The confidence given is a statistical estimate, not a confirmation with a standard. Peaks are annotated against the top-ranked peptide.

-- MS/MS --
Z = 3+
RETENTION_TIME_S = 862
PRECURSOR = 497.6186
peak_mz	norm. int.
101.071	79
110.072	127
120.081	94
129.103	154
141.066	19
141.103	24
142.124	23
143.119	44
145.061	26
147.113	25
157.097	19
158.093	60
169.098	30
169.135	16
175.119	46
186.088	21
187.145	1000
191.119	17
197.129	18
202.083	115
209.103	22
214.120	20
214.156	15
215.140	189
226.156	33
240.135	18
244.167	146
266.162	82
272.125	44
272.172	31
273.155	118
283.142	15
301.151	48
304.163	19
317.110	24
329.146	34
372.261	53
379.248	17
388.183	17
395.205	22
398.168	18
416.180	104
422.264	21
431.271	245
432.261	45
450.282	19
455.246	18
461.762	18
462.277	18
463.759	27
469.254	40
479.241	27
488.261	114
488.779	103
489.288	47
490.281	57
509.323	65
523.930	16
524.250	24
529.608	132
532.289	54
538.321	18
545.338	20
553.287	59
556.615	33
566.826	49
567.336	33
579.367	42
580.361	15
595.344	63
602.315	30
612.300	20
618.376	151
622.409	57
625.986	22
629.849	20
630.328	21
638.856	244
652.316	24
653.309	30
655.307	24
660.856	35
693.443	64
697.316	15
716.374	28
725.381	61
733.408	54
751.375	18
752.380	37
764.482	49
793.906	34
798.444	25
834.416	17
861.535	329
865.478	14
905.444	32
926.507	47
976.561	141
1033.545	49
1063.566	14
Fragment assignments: [(147.11, "y1"), (244.17, "y2"), (372.26, "y3"), (509.32, "y4"), (622.41, "y5"), (693.44, "y6"), (764.48, "y7"), (861.54, "y8"), (431.27, "y8 2+"), (976.56, "y9"), (488.78, "y9 2+"), (538.32, "y10 2+"), (566.83, "y11 2+"), (595.34, "y12 2+"), (638.86, "y13 2+"), (215.14, "b2"), (129.10, "y1-H2O"), (226.16, "y2-H2O"), (629.85, "y13-H2O 2+"), (197.13, "b2-H2O"), (612.30, "b7-H2O"), (187.15, "a2"), (141.10, "int. PA-CO"), (145.06, "int. SG"), (157.10, "int. GV"), (169.10, "int. PA"), (202.08, "int. SGG"), (214.12, "int. GGV"), (240.14, "int. PAA"), (266.16, "int. HK"), (272.13, "int. GVD"), (301.15, "int. SGGV"), (329.15, "int. GGVD"), (379.25, "int. LHK"), (450.28, "int. ALHK"), (490.28, "int. PAALH"), (618.38, "int. PAALHK"), (110.07, "imm. H")]
Top candidate: TLSGGVDPAALHKPK
Posterior probability: 0.99
Also possible: none in contention
Theoretical neutral mass: 1489.8253 Da; Error: +5.8 ppm; Matched intensity: 63%; Backbone bonds with an ion: 13 of 14; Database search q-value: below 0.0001; Precursor neutral mass: 1489.834 Da

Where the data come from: The sample was prepared from Desulfofundulus sp. TPOSR. The sample: strain: TPOSR (DSM 110707); genome: GCF_011393055.1; material: cells; treatment: lactate (20 mM) as electron donor; time: mid-exponential phase. Cleavage enzyme: trypsin. The measurements used Orbitrap Exploris 480 as the mass spectrometer and HCD for fragmentation.